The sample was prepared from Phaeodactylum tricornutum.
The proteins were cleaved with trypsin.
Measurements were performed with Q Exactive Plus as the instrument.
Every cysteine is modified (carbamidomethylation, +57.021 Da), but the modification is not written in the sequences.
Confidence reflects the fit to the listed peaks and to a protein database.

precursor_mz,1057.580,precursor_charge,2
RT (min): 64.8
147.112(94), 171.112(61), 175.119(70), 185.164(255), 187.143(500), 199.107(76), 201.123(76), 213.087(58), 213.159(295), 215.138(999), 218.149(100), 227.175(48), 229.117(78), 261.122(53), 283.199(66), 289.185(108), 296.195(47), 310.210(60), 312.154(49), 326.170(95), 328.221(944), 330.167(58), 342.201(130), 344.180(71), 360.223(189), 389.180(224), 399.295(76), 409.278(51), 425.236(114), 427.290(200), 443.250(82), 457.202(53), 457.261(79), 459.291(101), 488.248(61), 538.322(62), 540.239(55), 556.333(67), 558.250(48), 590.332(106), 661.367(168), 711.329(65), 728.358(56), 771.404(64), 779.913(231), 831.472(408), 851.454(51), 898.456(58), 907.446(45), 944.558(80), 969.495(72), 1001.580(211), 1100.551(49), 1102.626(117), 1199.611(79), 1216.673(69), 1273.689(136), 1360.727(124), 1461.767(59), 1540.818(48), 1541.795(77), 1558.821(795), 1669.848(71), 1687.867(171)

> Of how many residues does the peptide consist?
Its length is 22 residues.

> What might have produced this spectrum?
- TILVEPTSGNTGIGLAMVAAAK, 99%

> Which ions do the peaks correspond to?
m/z 147.112: y1
m/z 171.112: internal GI
m/z 185.164: internal LV-28
m/z 187.143: a2
m/z 199.107: internal PT
m/z 201.123: y2-17
m/z 213.159: internal LV
m/z 215.138: b2
m/z 218.149: y2
m/z 227.175: internal IL
m/z 229.117: internal VE
m/z 289.185: y3
m/z 310.210: b3-18
m/z 326.170: internal VEP
m/z 328.221: b3
m/z 342.201: internal LVE
m/z 360.223: y4
m/z 399.295: a4
m/z 409.278: b4-18
m/z 427.290: b4
m/z 457.202: internal PTSGN
m/z 459.291: y5
m/z 538.322: b5-18
m/z 556.333: b5
m/z 558.250: internal PTSGNT
m/z 590.332: y6
m/z 661.367: y7
m/z 771.404: y17-17^2
m/z 779.913: y17^2
m/z 831.472: y9
m/z 944.558: y10
m/z 1001.580: y11
m/z 1102.626: y12
m/z 1216.673: y13
m/z 1273.689: y14
m/z 1360.727: y15
m/z 1461.767: y16
m/z 1540.818: y17-18
m/z 1541.795: y17-17
m/z 1558.821: y17
m/z 1669.848: y18-18
m/z 1687.867: y18

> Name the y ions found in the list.
y1, y2, y3, y4, y5, y6, y7, y9, y10, y11, y12, y13, y14, y15, y16, y17 and y18.